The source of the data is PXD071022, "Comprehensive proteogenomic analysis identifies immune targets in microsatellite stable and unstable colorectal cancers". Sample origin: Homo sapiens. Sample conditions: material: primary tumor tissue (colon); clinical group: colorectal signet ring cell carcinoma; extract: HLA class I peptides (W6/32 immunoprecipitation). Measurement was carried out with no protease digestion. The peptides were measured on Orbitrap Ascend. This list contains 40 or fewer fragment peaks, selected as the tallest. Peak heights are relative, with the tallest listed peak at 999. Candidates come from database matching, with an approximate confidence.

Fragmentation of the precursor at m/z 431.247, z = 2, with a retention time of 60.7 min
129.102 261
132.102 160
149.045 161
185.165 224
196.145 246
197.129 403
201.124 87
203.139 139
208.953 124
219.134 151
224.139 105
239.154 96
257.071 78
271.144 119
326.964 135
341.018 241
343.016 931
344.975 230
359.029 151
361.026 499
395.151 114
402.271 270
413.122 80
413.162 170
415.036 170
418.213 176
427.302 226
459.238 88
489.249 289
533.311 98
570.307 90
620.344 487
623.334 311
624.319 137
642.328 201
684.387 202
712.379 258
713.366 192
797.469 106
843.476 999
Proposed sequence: QLSMKAAL (prob. 99%)
Modified residues: none
Monoisotopic mass: 860.4790 Da
Matched intensity: 24%
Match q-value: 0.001
Source protein: Keratin, type I cytoskeletal 19 (KRT19, P08727)
Protein positions: 313-320
Order not fixed by the main ion series: Q1-L2, K5-A6
Annotated peaks:
- 620.344: y6
- 402.271: y4
- 712.379: b7-18
- 642.328: b6-17
- 713.366: b7-17
- 418.213: int SMKA
- 132.102: y1
- 203.139: y2
- 224.139: b2-18
- 533.311: y5
- 570.307: b5-18